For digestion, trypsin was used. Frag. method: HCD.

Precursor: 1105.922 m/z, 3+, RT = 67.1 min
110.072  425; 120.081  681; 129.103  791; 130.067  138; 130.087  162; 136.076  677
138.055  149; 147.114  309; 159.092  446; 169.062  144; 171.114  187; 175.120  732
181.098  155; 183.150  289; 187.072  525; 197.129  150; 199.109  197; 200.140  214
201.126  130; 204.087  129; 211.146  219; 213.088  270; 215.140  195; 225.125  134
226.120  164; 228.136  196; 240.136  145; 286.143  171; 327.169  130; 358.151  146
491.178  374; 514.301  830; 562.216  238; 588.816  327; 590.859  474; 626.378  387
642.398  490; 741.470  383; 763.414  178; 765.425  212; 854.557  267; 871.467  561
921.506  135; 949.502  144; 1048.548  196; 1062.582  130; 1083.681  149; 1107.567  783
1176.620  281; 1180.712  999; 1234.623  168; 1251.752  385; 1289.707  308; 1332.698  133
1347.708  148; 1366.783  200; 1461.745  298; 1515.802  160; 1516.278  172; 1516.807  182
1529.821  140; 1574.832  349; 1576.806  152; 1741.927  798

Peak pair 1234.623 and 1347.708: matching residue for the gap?
The spacing of 113.085 matches leucine or isoleucine (L/I), whose residue mass is 113.084.

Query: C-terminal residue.
R = arginine.

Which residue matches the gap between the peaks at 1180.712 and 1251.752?
The residue matching the gap of 71.040 is alanine (A), residue mass 71.037.

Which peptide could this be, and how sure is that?
EGVPTAVSHGLWLNIPDYDAPTQLVKPLER - 99%

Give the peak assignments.
1180.71 -> y10+; 514.30 -> y4+; 1741.93 -> y15+; 175.12 -> y1+; 136.08 -> immonium Y; 871.47 -> y15++; 187.07 -> b2+; 642.40 -> y5+; 590.86 -> y10++; 159.09 -> immonium W; 110.07 -> immonium H; 626.38 -> y11++; 1251.75 -> y11+; 741.47 -> y6+; 491.18 -> int. PDYD; 1574.83 -> b15+; 1461.75 -> b14+; 183.15 -> int. IP-CO; 213.09 -> int. PD; 854.56 -> y7+; 562.22 -> int. PDYDA; 211.15 -> int. IP; 200.14 -> int. LN-CO; 765.43 -> y13++; 1366.78 -> y12+; 199.11 -> int. PT; 1048.55 -> b11+; 228.14 -> int. LN; 171.11 -> int. AV; 286.14 -> b3+; 1234.62 -> b12+; 1515.80 -> y27++; 181.10 -> int. PT-H2O; 197.13 -> int. VP; 1347.71 -> b13+; 169.06 -> b2-H2O+; 1529.82 -> y13+; 327.17 -> int. PTQ

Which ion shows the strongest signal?
m/z: 1180.712 | Ion: y10+ | Description: the last 10 residues (PTQLVKPLER), charge 1+